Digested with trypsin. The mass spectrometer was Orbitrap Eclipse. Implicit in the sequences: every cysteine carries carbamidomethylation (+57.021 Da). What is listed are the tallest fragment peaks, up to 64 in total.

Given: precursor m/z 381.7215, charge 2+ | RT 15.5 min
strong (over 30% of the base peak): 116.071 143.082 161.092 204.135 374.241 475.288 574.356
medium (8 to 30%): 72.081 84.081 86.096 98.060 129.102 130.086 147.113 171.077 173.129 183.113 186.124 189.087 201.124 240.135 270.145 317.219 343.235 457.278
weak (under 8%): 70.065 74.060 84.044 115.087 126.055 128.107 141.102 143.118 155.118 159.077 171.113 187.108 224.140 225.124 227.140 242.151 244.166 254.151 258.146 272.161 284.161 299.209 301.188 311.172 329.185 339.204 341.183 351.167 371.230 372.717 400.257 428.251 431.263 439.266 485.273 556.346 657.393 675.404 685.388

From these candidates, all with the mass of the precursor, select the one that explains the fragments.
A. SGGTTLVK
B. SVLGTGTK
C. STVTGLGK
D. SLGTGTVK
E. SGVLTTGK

Answer: C (STVTGLGK).

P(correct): 99%
Fragment matches: 72.08 [imm(V)] | 74.06 [imm(T)] | 84.08 [imm(K-17)] | 86.10 [imm(L/I)] | 129.10 [y1-18] | 130.09 [y1-17] | 143.12 [internal GL-28] | 147.11 [y1] | 159.08 [internal TG] | 161.09 [a2] | 171.08 [b2-18] | 171.11 [internal GL] | 173.13 [internal TV-28] | 183.11 [internal TV-18] | 186.12 [y2-18] | 187.11 [y2-17] | 189.09 [b2] | 201.12 [internal TV] | 204.14 [y2] | 240.14 [internal VTG-18] | 254.15 [internal TGL-18] | 258.15 [internal VTG] | 270.15 [b3-18] | 272.16 [internal TGL] | 299.21 [y3-18] | 317.22 [y3] | 329.19 [internal TGLG] | 371.23 [internal VTGL] | 372.72 [prec-18^2+] | 374.24 [y4] | 457.28 [y5-18] | 475.29 [y5] | 556.35 [y6-18] | 574.36 [y6] | 657.39 [y7-18] | 675.40 [y7]